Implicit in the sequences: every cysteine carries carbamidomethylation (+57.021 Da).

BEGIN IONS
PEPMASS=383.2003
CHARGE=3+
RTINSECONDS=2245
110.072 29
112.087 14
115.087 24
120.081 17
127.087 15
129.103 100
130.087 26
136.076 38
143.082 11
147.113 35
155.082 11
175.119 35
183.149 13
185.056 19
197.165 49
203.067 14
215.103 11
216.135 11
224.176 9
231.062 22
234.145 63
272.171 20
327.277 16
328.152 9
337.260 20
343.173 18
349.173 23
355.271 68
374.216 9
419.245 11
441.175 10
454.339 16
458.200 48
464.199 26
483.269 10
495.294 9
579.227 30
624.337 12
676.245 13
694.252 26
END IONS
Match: KIIVDDDDSK - secure, 99%
Formula: C48H82N12O20 | Theoretical neutral mass: 1146.5768 Da | Precursor mass error: +1.9 ppm | Protein match: Maspardin (SPG21, Q9NZD8) | Taxon: Homo sapiens | Residues the ladder does not order: K1-I3
Ion assignments: 129.10 y1-H2O | 130.09 y1-NH3 | 147.11 y1 | 216.14 y2-H2O | 224.18 b2-H2O | 234.15 y2 | 327.28 a3 | 337.26 b3-H2O | 349.17 y3 | 355.27 b3 | 454.34 b4 | 464.20 y4 | 579.23 y5 | 676.25 y6-H2O | 694.25 y6

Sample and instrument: This one is from Homo sapiens. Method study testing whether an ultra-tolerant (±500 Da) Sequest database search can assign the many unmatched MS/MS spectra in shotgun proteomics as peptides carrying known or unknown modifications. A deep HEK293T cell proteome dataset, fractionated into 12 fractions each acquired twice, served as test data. Experimental condition: strain: HEK293T; material: cells; method: Q Exactive, data-dependent MS/MS. Digestion: trypsin. Acquired with HCD fragmentation.